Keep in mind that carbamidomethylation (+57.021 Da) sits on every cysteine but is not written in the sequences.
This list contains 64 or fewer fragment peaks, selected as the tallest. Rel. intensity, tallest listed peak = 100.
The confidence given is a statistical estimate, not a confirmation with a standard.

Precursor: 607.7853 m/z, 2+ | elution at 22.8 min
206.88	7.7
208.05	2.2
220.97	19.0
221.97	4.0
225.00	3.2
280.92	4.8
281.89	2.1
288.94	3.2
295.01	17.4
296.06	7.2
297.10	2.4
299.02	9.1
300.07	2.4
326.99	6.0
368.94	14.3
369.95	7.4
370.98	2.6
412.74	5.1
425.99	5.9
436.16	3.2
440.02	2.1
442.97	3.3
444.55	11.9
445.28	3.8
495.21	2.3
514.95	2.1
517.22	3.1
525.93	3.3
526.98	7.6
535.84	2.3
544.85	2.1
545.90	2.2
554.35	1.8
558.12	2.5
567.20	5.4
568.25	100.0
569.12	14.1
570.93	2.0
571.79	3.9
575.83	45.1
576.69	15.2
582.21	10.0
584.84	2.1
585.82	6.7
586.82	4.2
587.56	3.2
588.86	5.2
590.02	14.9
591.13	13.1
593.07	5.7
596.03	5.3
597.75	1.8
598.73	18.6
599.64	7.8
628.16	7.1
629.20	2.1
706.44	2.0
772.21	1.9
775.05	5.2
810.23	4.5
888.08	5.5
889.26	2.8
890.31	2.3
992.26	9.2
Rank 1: YYLM[Oxidation]TTHGGR
Reliability: secure
PTMs: oxidation on M4; Calculated mass: 1213.5550 Da; Error: +0.9 ppm; Share of listed intensity explained: 15%; Bond coverage: 6 of 9; Measured neutral mass: 1213.556 Da; Termini: one end was not made by the enzyme
Marked peaks: [(288.94, "y3"), (425.99, "y4"), (526.98, "y5"), (628.16, "y6"), (444.55, "y8^2"), (326.99, "b2"), (440.02, "b3"), (299.02, "a2"), (598.73, "prec-18^2"), (629.20, "y6 13C")]

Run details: Proteolytic enzyme: trypsin. Fragmentation was done with CID. The fragment scans are low resolution (about ±0.5 m/z).